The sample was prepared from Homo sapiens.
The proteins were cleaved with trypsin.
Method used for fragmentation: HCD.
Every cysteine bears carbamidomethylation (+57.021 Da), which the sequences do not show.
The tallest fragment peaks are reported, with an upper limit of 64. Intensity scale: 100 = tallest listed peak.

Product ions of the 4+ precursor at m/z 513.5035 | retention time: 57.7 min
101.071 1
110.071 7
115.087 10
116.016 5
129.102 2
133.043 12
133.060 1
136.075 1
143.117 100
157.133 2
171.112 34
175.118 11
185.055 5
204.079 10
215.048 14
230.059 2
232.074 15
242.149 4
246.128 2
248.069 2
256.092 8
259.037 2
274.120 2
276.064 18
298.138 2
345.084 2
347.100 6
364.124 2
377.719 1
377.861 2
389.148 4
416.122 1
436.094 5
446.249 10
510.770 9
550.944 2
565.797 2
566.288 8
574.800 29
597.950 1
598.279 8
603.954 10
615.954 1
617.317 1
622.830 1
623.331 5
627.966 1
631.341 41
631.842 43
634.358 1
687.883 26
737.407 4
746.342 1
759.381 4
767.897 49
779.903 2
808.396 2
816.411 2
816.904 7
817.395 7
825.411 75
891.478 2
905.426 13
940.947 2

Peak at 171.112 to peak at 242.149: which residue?
The spacing comes out at 71.037. That corresponds to alanine (A), residue mass 71.037.

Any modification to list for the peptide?
Negative.

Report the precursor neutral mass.
(m/z − 1.00728) × 4 = 2049.985 Da.

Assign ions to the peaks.
a2+ 143.117
y12++ 825.411
y11++ 767.897
y9++ 13C 631.842
y9++ 631.341
b2+ 171.112
y8++ 574.800
y10++ 687.883
int CD 276.064
int AC 232.074
y13++ 905.426
immonium C(cam) 133.043
y1+ 175.118
int AC-CO 204.079
y13+++ 603.954
y6++ 446.249
y7++ 510.770
y8-NH3++ 566.288
y12-NH3++ 816.904
immonium H 110.071
int ACD 347.100
int CDC 436.094
y11-NH3++ 759.381
int DCL 389.148
y5-NH3+ 737.407
b3+ 242.149
y12-H2O++ 816.411
int CD-CO 248.069
y8-H2O++ 565.797
int CL-CO 246.128
y14++ 940.947
int CL 274.120
y5++ 377.719
y9-NH3++ 622.830
immonium Y 136.075
immonium Q 101.071

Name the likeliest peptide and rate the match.
AVACDCLLQEHFYLRR, very strong, 99%

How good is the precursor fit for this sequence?
Referenced to the computed m/z of 513.5042, the error is -1.4 ppm.

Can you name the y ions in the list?
y1, y5, y6, y7, y8, y9, y10, y11, y12, y13 and y14.

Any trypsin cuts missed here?
1, on the C-terminal side of R15.